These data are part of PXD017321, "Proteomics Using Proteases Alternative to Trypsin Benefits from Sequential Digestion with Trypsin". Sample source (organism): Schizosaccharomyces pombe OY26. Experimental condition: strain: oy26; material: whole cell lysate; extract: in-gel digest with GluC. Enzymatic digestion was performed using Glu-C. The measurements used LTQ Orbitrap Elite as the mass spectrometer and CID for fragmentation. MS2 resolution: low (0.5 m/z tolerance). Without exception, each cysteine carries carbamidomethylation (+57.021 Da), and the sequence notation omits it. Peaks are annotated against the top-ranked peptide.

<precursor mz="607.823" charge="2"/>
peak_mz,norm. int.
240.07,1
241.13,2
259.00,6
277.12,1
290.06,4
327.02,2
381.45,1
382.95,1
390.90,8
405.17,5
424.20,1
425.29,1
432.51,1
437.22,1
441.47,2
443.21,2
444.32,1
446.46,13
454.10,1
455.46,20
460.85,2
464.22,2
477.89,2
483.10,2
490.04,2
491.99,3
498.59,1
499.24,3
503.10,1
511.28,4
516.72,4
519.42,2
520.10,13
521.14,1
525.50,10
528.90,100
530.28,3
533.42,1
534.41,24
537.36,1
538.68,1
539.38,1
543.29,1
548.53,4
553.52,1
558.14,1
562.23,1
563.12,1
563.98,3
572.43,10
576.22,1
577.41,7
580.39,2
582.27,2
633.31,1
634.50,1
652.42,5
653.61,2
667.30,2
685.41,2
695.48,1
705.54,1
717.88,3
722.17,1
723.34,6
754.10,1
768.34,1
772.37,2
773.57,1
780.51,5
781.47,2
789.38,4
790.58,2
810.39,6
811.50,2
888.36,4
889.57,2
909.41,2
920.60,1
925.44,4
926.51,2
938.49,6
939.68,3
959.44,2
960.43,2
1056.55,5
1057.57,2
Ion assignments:
mz,ion
259.00,y2-H2O
405.17,y3
520.10,y4
521.14,y4 M+1
528.90,y9++
534.41,b10++
572.43,y10++
772.37,y6-NH3
773.57,y6-NH3 M+1
789.38,y6
790.58,y6 M+1
810.39,b8
811.50,b8 M+1
888.36,y7
938.49,b9
939.68,b9 M+1
959.44,y8
960.43,y8 M+1
1056.55,y9
1057.57,y9 M+1
Proposed sequence: ASPAVRLDKEE
Estimated confidence: 0.99
PTMs: none | Theoretical neutral mass: 1213.6303 Da | Explained intensity: 53% | Cleavages seen: 9 of 10 | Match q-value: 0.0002 | From protein: Phenylalanine--tRNA ligase alpha subunit (frs2, O42870) | Residues: 489-499 | Species: Schizosaccharomyces pombe | Measured neutral mass: 1213.631 Da